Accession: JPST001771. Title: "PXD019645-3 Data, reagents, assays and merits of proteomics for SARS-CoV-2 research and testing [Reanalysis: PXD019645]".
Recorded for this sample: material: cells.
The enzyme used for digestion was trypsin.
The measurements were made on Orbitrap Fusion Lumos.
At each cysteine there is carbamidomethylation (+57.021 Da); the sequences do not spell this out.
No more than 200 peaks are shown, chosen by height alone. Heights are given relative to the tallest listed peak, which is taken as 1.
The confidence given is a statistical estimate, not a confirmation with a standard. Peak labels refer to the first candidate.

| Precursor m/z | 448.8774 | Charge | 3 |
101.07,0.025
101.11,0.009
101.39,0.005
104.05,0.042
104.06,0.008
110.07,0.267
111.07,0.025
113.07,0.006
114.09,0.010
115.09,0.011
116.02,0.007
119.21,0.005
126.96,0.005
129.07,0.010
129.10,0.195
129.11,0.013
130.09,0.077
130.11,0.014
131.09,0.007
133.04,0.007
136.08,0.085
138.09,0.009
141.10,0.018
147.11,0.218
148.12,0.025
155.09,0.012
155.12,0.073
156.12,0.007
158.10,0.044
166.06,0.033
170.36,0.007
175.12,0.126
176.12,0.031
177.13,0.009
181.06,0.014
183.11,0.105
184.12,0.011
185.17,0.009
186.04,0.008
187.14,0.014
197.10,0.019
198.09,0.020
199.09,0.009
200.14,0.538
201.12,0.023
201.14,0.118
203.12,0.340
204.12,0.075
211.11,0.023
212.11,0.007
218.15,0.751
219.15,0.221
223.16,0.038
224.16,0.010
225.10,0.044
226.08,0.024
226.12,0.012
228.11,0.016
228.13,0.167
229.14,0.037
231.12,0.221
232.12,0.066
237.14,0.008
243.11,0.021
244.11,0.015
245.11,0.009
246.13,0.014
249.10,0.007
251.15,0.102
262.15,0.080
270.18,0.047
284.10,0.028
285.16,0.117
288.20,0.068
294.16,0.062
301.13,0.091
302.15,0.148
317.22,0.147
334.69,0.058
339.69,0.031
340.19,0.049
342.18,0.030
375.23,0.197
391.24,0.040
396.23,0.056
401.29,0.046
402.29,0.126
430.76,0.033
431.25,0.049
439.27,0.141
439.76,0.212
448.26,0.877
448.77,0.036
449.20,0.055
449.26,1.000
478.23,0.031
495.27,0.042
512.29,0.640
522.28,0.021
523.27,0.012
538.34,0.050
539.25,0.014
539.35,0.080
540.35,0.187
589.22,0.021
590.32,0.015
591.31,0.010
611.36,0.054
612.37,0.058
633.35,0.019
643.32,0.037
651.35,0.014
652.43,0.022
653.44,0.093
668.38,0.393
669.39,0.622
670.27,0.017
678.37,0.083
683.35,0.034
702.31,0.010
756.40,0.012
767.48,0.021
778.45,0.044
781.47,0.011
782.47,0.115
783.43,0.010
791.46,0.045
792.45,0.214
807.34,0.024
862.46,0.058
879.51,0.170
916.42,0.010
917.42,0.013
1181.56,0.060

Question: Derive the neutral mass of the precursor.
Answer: 1343.610 Da; that is (m/z − 1.00728) times 3.

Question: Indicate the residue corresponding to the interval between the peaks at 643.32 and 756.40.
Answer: The interval measures 113.08 and matches leucine or isoleucine (L/I), residue mass 113.08.

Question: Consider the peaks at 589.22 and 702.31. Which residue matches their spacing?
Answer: The gap is 113.09, which matches leucine or isoleucine (L/I), residue mass 113.08.

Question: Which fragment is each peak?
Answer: imm(Q) = 101.07; imm(K) = 101.11; imm(M) = 104.05; imm(H) = 110.07; imm(H) iso1 = 111.07; y1-H2O = 129.10; y1-NH3 = 130.09; y1-H2O iso1 = 130.11; y1-NH3 iso1 = 131.09; imm(C(cam)) = 133.04; imm(Y) = 136.08; y1 = 147.11; y1 iso1 = 148.12; b2 = 301.13; y4 = 512.29; b4 = 589.22; y5 = 643.32; b5 = 702.31; y6 = 756.40; y7 = 916.42; y9 = 1181.56

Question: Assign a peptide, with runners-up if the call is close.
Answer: {"YHQCLMHLDK": "confident"}

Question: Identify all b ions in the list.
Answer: b2, b4 and b5.

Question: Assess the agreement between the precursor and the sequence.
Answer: By calculation the m/z is 448.8778, which means an error of -0.8 ppm.

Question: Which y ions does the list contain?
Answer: y1, y4, y5, y6, y7 and y9.

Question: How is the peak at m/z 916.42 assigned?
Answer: The ion at m/z 916.42 is y7, corresponding to the last 7 residues (CLMHLDK), charge 1+.